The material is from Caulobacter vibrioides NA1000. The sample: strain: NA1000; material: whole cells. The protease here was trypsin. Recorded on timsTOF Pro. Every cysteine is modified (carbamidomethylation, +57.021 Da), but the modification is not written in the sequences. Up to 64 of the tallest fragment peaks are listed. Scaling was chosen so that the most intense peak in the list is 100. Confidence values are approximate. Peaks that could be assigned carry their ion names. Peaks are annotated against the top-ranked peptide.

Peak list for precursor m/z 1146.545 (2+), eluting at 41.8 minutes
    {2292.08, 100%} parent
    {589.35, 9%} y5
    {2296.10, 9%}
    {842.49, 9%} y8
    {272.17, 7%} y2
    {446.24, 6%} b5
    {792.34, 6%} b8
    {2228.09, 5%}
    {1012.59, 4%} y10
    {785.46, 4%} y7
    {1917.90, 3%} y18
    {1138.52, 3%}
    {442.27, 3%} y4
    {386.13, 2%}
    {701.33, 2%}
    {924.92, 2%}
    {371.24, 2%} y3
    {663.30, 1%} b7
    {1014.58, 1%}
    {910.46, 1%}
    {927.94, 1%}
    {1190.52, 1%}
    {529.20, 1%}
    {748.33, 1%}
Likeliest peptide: GFAVAGCEPDEM[Oxidation]GIGPVFAVPR (prob. 99%)
Modifications: oxidation on M12 | Molecular formula: C101H154N26O31S2 | Share of listed intensity explained: 83% | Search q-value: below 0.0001 | Taxon: Caulobacter vibrioides | Order taken from the database: G1-V4, G6-C7, P9-M12, G13-I14, P16-V17, P21-R22